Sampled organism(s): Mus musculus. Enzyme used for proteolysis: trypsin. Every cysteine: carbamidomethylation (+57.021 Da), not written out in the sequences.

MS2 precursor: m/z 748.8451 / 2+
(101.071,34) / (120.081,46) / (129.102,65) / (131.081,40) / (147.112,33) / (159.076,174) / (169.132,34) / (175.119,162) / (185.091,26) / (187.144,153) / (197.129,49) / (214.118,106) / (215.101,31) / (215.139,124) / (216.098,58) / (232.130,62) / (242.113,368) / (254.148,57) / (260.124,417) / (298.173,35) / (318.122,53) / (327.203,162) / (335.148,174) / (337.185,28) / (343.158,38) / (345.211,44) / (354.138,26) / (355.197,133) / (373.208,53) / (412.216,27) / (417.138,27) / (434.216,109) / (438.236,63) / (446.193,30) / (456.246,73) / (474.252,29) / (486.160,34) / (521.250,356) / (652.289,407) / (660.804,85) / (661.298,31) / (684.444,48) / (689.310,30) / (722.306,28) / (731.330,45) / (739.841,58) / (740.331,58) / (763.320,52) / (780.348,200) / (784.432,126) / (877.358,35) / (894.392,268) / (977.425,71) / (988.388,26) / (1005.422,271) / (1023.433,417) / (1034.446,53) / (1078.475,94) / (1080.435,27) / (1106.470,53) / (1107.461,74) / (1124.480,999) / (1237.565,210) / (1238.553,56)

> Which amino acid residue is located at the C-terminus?
Arginine (R).

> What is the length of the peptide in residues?
Residue count: 13.

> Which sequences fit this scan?
TGTLTT(fo)NQMSVCR (0.90)

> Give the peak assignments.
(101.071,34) Q immonium / (120.081,46) ? / (129.102,65) ? / (131.081,40) a2 / (147.112,33) ? / (159.076,174) b2 / (169.132,34) ? / (175.119,162) y1 / (185.091,26) ? / (187.144,153) TL-CO internal / (197.129,49) TL-H2O internal / (214.118,106) ? / (215.101,31) ? / (215.139,124) TL internal / (216.098,58) ? / (232.130,62) a3 / (242.113,368) b3-H2O / (254.148,57) ? / (260.124,417) b3 / (298.173,35) ? / (318.122,53) y2-NH3 / (327.203,162) ? / (335.148,174) y2 / (337.185,28) ? / (343.158,38) ? / (345.211,44) a4 / (354.138,26) ? / (355.197,133) b4-H2O / (373.208,53) b4 / (412.216,27) ? / (417.138,27) ? / (434.216,109) y3 / (438.236,63) ? / (446.193,30) ? / (456.246,73) b5-H2O / (474.252,29) b5 / (486.160,34) ? / (521.250,356) y4 / (652.289,407) y5 / (660.804,85) y11-H2O(2+) / (661.298,31) y11-NH3(2+) / (684.444,48) ? / (689.310,30) y12-H2O(2+) / (722.306,28) ? / (731.330,45) ? / (739.841,58) parent-H2O(2+) / (740.331,58) parent-NH3(2+) / (763.320,52) y6-NH3 / (780.348,200) y6 / (784.432,126) ? / (877.358,35) y7-NH3 / (894.392,268) y7 / (977.425,71) ? / (988.388,26) ? / (1005.422,271) y8-H2O / (1023.433,417) y8 / (1034.446,53) ? / (1078.475,94) ? / (1080.435,27) ? / (1106.470,53) y9-H2O / (1107.461,74) y9-NH3 / (1124.480,999) y9 / (1237.565,210) y10 / (1238.553,56) ?